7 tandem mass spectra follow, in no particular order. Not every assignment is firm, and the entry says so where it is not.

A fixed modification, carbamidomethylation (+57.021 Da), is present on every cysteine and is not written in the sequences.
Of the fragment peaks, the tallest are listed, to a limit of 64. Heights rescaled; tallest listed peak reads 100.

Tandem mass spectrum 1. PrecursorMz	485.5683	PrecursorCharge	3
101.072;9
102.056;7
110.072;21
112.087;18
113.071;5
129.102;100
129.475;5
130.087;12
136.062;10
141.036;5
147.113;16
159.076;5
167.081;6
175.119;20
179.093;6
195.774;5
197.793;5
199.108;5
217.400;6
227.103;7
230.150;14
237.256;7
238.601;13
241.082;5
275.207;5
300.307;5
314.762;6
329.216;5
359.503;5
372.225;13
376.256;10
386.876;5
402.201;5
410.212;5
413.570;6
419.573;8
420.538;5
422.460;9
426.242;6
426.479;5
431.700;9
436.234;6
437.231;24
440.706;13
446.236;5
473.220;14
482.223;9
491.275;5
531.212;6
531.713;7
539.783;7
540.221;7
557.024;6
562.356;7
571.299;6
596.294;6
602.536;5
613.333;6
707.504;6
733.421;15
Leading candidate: unidentified

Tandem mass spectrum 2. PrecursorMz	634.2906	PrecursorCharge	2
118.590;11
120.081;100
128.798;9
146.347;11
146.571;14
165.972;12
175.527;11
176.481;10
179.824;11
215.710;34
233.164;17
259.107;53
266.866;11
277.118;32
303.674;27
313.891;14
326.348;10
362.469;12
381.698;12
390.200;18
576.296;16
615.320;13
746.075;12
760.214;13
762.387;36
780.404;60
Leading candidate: unidentified

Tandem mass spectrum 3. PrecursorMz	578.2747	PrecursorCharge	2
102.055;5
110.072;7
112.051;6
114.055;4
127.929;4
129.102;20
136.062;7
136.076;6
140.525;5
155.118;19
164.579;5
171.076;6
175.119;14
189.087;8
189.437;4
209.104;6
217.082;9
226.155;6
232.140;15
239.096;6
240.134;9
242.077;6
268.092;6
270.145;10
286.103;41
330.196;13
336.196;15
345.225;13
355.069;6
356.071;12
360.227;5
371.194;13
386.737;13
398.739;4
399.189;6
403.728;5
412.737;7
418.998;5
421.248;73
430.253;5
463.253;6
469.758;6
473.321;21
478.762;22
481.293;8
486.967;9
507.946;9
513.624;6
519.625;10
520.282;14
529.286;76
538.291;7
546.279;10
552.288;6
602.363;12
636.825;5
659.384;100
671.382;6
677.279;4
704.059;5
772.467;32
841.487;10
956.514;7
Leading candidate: TDS[Phospho]IGEKLGR
Reliability: 99%
Molecular formula: C44H79N14O20P | Theoretical neutral mass: 1154.5333 Da | Matched intensity: 60% | Bonds covered: 8 of 9 | Protein: Protein MON2 homolog (MON2, Q7Z3U7)
Assignments: 102.055 immonium E | 175.119 y1 | 189.087 a2 | 217.082 b2 | 232.140 y2 | 286.103 b3-H3PO4 | 330.196 y6^2+ | 345.225 y3 | 386.737 y7^2+ | 399.189 b4-H3PO4 | 421.248 y8-H3PO4^2+ | 473.321 y4 | 478.762 y9-H3PO4^2+ | 529.286 parent-H3PO4^2+ | 602.363 y5 | 659.384 y6 | 772.467 y7 | 841.487 y8-H3PO4 | 956.514 y9-H3PO4

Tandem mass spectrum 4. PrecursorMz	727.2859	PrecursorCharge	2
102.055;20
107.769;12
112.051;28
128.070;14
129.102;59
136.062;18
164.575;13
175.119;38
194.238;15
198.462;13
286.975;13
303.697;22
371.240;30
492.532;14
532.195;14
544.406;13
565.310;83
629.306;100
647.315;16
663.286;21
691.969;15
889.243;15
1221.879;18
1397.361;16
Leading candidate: none found

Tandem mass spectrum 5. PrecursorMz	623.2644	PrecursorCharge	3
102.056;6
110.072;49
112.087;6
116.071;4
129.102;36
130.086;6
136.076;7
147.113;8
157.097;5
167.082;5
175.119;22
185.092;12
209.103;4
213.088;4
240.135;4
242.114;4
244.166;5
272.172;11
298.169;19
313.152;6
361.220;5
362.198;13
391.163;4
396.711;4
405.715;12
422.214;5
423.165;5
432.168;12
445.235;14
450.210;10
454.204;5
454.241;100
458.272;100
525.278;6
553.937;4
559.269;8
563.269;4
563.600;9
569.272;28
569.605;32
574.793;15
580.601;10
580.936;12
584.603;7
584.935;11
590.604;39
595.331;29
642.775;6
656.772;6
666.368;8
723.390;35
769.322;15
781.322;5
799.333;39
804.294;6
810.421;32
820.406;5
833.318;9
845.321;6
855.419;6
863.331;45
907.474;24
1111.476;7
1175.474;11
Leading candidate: not identified

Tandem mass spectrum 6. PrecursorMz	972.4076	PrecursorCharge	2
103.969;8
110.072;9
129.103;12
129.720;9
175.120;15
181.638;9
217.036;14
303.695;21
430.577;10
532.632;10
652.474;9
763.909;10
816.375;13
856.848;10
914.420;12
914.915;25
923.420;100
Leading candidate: unassigned

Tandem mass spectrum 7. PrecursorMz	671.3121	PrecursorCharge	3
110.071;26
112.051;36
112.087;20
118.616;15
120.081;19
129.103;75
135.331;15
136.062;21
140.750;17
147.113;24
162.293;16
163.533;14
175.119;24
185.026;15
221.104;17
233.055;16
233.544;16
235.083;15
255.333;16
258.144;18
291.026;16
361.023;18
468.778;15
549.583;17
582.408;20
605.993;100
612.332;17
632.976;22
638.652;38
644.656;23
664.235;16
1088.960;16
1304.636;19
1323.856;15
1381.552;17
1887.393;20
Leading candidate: no confident match

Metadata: This one is from Homo sapiens. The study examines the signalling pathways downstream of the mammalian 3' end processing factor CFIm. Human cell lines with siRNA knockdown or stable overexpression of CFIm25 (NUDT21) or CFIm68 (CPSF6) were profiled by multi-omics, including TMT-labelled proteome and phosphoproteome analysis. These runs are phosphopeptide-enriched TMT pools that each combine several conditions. For these measurements the instrument was Q Exactive HF.